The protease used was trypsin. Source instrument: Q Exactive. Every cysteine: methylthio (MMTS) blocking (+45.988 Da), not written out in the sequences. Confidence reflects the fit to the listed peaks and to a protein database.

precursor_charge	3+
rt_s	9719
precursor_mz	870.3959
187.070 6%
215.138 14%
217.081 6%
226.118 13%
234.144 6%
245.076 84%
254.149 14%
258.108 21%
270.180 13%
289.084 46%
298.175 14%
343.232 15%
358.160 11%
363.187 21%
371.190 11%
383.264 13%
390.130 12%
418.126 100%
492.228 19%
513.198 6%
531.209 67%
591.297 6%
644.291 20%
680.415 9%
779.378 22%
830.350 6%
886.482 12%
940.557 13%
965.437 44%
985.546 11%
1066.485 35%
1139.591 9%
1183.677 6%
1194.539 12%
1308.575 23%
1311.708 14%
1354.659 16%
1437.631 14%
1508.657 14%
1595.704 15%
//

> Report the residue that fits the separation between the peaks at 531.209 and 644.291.
A gap of 113.082 fits leucine or isoleucine (L/I), residue mass 113.084.

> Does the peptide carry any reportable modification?
Yes (acetylation on the N-terminus).

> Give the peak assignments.
363.19 [y3] | 492.23 [y4] | 591.30 [y5] | 779.38 [y7] | 965.44 [y9] | 1066.49 [y10] | 1194.54 [y11] | 1308.58 [y12] | 1437.63 [y13] | 1508.66 [y14] | 1595.70 [y15] | 289.08 [b2] | 418.13 [b3] | 531.21 [b4] | 644.29 [b5] | 830.35 [b7] | 513.20 [b4-H2O] | 390.13 [a3] | 187.07 [GE internal] | 217.08 [ES internal] | 245.08 [DE internal] | 258.11 [GEA internal] | 358.16 [DEL internal] | 371.19 [LGEA internal]

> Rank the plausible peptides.
[Acetyl]-MDELLGEALSAENQTGESTVESEK
Assignment confidence: 0.99

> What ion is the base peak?
m/z 418.126 is due to b3, that is, the first 3 residues (MDE), charge 1+.

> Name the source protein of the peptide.
DNA-directed RNA polymerase III subunit RPC3 (RPC82, P32349), residues 1 to 24.